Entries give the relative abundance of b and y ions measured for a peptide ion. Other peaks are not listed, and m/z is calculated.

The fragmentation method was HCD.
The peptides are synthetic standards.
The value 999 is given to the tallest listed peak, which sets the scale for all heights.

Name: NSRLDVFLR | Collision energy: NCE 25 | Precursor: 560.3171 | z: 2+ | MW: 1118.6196
   Ion m/z norm. int.      label
    945.52        280         b8
    832.43        170         b7
    762.45        140         y6
    685.36         90         b6
    649.37        100         y5
    586.29        999         b5
    534.34        849         y4
    503.30         60      y8^2+
    473.26         10      b8^2+
    471.27         20         b4
    459.78         40      y7^2+
    435.27         60         y3
    416.72         20      b7^2+
    358.18         90         b3
    288.20         30         y2
    202.08         40         b2
    175.12        519         y1

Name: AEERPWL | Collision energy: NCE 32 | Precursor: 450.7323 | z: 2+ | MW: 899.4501
   Ion m/z norm. int.      label
    829.42        270         y6
    769.36        180         b6
    700.38        999         y5
    571.34        180         y4
    486.23        100         b4
    415.23        100         y3
    318.18         50         y2
    201.09        290         b2
    132.10        170         y1

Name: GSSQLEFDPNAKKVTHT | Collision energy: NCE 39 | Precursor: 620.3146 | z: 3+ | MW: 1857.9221
   Ion m/z norm. int.      label
   1257.66         20        y11
   1110.59         40        y10
    995.56        250         y9
    898.51         90         y8
    784.47        110         y7
    750.40         30     y13^2+
    713.43        140         y6
    693.85         40     y12^2+
    629.33         70     y11^2+
    585.34        230         y5
    555.80         80     y10^2+
    498.29        999      y9^2+
    473.24         50         b5
    457.24        150         y4
    449.76        130      y8^2+
    392.74         20      y7^2+
    360.15         90         b4
    358.17        290         y3
    357.22         30      y6^2+
    257.12        629         y2
    232.09         30         b3
    145.06        410         b2
    129.07         90      y2^2+
    120.07         60         y1

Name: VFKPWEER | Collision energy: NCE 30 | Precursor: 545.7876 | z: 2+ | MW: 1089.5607
   Ion m/z norm. int.      label
    991.50         20         y7
    844.43        150         y6
    716.34        999         y5
    619.28         50         y4
    496.25         40      y7^2+
    433.20         10         y3
    422.72        240      y6^2+
    358.67         70      y5^2+
    304.16         70         y2
    247.14         50         b2
    175.12         40         y1

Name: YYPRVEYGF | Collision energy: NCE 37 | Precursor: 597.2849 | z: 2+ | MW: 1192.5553
   Ion m/z norm. int.      label
   1030.50         50         y8
   1028.48         40         b8
    971.46         20         b7
    867.44        999         y7
    808.40        140         b6
    770.38         30         y6
    679.36         10         b5
    580.29         30         b4
    386.17         20         y3
    327.13         20         b2
    223.11        100         y2
    166.09        210         y1

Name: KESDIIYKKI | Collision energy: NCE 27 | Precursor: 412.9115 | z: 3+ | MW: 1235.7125
   Ion m/z norm. int.      label
    977.53         60         b8
    892.55         30         y7
    849.44         40         b7
    777.52         30         y6
    686.37        100         b6
    664.44        320         y5
    573.29        789         b5
    554.82        210      y9^2+
    551.36        999         y4
    490.29        150      y8^2+
    489.27         30      b8^2+
    460.20        649         b4
    446.78         20      y7^2+
    389.27        140      y6^2+
    388.29        300         y3
    345.18         40         b3
    343.69         10      b6^2+
    332.72        160      y5^2+
    276.18        140      y4^2+
    260.20        649         y2
    258.14         80         b2
    132.10         80         y1

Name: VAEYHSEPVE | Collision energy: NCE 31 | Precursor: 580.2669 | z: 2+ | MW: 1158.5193
   Ion m/z norm. int.      label
   1060.46        150         y9
   1012.47        310         b9
    989.42        150         y8
    913.41        310         b8
    860.38         50         y7
    816.35        769         b7
    697.32         50         y6
    687.31        150         b6
    600.28        240         b5
    473.22         30         y4
    457.21        609      b8^2+
    408.68         90      b7^2+
    344.18        290         y3
    300.16         80         b3
    247.13        120         y2
    171.11        500         b2
    148.06        999         y1

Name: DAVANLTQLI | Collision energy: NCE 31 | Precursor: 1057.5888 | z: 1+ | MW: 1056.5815
   Ion m/z norm. int.      label
    926.49        190         b9
    813.41        140         b8
    701.42         10         y6
    685.35        270         b7
    587.38         20         y5
    584.30        999         b6
    474.29         50         y4
    471.22        470         b5
    373.24         80         y3
    357.18        400         b4
    286.14        719         b3
    245.19         50         y2
    187.07        190         b2
    132.10         70         y1

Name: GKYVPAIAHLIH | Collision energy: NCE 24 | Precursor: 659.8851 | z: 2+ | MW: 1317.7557
   Ion m/z norm. int.      label
   1163.69        130        b11
   1133.65        110        y10
   1050.61         30        b10
    970.58        100         y9
    937.53         20         b9
    871.51        999         y8
    800.47         10         b8
    774.46         30         y7
    729.43         40         b7
    703.42         30         y6
    631.37         20     y11^2+
    616.35         10         b6
    590.34         80         y5
    582.35         40     b11^2+
    567.33         70     y10^2+
    545.31         20         b5
    525.81         30     b10^2+
    519.30         50         y4
    485.80         20      y9^2+
    448.26        769         b4
    436.26        100      y8^2+
    382.24         30         y3
    349.19        200         b3
    269.16         60         y2
    186.12        240         b2
    156.08        270         y1

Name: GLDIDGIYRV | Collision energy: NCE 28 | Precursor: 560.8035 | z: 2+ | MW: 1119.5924
   Ion m/z norm. int.      label
    950.49        539         y8
    835.47        290         y7
    722.38        999         y6
    607.36        529         y5
    571.27         20         b6
    550.33         60         y4
    514.25         30         b5
    502.26         10      b9^2+
    437.25        170         y3
    399.22         40         b4
    286.14        559         b3
    274.19         50         y2
    171.11        250         b2
    118.09         20         y1

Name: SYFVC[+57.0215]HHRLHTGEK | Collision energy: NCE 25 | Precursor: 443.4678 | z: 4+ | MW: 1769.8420
   Ion m/z norm. int.      label
    687.35         60     y11^2+
    637.81        170     y10^2+
    561.94         90     y13^3+
    557.80         50      y9^2+
    507.59        999     y12^3+
    489.27         50      y8^2+
    458.57        110     y11^3+
    425.54         40     y10^3+
    420.74         10      y7^2+
    251.10         60         b2
    147.11         20         y1

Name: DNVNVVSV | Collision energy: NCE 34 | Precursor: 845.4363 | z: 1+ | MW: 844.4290
   Ion m/z norm. int.      label
    641.33         60         b6
    542.26        789         b5
    443.19        779         b4
    329.15        739         b3
    304.19         40         y3
    230.08        999         b2
    205.12         60         y2

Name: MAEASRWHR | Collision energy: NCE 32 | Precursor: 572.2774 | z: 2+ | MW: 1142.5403
   Ion m/z norm. int.      label
    969.44        624         b8
    498.26        250         y3
    406.72        500      y6^2+
    203.08        250         b2
    175.12        999         y1